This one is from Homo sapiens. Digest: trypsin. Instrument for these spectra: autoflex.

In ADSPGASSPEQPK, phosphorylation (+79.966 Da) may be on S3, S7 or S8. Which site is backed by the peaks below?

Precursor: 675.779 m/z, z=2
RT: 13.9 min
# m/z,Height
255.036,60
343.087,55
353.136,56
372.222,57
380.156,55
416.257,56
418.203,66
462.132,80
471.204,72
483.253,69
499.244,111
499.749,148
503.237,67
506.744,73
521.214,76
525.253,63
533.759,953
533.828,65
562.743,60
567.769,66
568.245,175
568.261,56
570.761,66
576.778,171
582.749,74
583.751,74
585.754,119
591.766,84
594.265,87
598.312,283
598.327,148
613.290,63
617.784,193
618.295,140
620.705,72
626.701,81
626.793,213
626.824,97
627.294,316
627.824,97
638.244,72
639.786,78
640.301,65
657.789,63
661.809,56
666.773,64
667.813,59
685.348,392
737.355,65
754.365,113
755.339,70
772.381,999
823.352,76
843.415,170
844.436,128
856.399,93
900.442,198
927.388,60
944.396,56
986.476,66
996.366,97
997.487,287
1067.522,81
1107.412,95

The site that agrees with y7 at 772.381, y9 at 900.442 and y10 at 997.487 is S3 and not S7. Modification at S3 explains y6 at 685.348, y7 at 772.381 and y10 at 997.487; modification at S8 does not. The answer is S3, corresponding to ADS[Phospho]PGASSPEQPK.

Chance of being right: 0.99
Peak assignments: 372.22 = y3, 483.25 = y4-H2O, 499.24 = y10²⁺, 533.76 = y11-H3PO4²⁺, 568.25 = b7-H3PO4, 582.75 = y11²⁺, 598.33 = y5, 626.79 = p-H3PO4²⁺, 627.29 = p-H3PO4²⁺+i, 666.77 = p-H2O²⁺, 685.35 = y6, 754.37 = y7-H2O, 772.38 = y7, 843.42 = y8, 900.44 = y9, 997.49 = y10, 1107.41 = b11